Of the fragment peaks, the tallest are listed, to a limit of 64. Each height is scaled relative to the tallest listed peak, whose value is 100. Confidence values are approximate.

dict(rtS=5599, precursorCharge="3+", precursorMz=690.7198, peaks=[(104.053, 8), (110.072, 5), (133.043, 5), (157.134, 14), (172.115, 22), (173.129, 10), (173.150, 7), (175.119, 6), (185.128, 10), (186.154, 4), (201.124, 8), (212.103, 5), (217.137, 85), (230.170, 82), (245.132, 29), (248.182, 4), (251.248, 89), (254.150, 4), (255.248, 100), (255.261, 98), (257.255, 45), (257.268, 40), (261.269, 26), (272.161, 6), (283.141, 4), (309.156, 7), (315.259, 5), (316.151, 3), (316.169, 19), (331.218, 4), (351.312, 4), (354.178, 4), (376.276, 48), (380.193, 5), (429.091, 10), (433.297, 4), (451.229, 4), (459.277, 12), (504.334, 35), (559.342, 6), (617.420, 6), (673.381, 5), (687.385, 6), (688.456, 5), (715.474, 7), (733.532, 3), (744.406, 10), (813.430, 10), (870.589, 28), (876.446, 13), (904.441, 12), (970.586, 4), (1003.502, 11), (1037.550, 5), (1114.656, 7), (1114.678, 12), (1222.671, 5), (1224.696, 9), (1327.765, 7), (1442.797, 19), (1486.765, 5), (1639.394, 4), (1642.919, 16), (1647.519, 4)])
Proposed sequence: (+229.16)-TQVEGC(+57.02)VPPNAAIQK(+229.16)
Estimated probability: 0.90
Calculated mass: 2069.1345 Da
Precursor error: +1.5 ppm
Matched intensity: 23%
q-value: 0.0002
Taxon: Cyprinodon variegatus
Neutral mass: 2069.138 Da
Matched peaks: y1 +K(+229.16) 376.276 | y2 +Q 504.334 | y3 +I 617.420 | y4 +A 688.456 | y7 +PNA 970.586 | b1 +(+229.16)-T 331.218 | b2 +Q 459.277 | b4 +VE 687.385 | b5 +G 744.406 | b6 +C(+57.02) 904.441 | b7 +V 1003.502 | a6 876.446 | imm(C(cam)) 133.043 | whole tag 230.170

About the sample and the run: Sample source (organism): Cyprinodon variegatus. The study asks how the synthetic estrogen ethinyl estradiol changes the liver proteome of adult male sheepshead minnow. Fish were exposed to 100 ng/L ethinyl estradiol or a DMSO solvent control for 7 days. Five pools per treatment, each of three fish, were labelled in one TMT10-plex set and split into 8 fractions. Experimental condition: run type: fraction series; material: liver; sex: male; TMT mix: 5 ethinyl estradiol 100 ng/L pools and 5 solvent control (DMSO) pools; time: 7 days exposure. Proteolysis: trypsin. MS used: LTQ Orbitrap Elite.